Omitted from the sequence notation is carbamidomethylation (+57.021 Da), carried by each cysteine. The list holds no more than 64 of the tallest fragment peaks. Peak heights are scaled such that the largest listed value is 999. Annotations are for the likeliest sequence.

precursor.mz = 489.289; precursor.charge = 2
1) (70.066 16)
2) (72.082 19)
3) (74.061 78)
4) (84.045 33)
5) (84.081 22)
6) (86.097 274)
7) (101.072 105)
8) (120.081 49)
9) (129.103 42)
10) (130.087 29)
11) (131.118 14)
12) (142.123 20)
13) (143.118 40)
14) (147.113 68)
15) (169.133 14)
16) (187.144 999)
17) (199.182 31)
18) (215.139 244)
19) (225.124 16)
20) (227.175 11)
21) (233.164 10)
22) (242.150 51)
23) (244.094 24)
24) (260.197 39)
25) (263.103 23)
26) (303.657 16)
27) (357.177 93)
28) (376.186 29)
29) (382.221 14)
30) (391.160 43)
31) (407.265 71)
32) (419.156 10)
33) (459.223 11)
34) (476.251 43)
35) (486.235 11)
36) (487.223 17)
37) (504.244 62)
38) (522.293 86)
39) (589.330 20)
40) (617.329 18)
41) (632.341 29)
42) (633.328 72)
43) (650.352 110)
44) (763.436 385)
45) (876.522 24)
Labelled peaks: [(74.061, "a1+"), (84.045, "immonium Q-NH3"), (84.081, "immonium K-NH3"), (86.097, "immonium L/I"), (101.072, "immonium Q"), (120.081, "immonium F"), (129.103, "y1-H2O+"), (130.087, "y1-NH3+"), (147.113, "y1+"), (187.144, "a2+"), (199.182, "LL-CO internal"), (215.139, "b2+"), (227.175, "LL internal"), (242.150, "LQ internal"), (244.094, "QD internal"), (260.197, "y2+"), (263.103, "DF internal"), (357.177, "LQD internal"), (376.186, "DFL internal"), (382.221, "y6++"), (391.160, "QDF internal"), (407.265, "y3+"), (504.244, "LQDF internal"), (522.293, "y4+"), (632.341, "y5-H2O+"), (633.328, "y5-NH3+"), (650.352, "y5+"), (763.436, "y6+"), (876.522, "y7+")]
Rank 1: TLLQDFLK
Assignment confidence: 99%
Close rivals: n/a
Modified residues: none; Chemical formula: C46H76N10O13; Matched intensity: 91%; Cleavages seen: 7 of 7; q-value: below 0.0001; Order not fixed by the main ion series: none

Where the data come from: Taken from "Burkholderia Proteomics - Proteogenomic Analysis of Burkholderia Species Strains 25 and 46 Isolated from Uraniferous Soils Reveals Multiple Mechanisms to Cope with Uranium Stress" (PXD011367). The sample originates from Burkholderia sp. H5.7(2011). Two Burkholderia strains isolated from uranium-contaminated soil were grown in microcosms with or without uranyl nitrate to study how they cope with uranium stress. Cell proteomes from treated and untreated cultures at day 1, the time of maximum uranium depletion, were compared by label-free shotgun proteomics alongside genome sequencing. For digestion, trypsin was used. The instrument used was Q Exactive.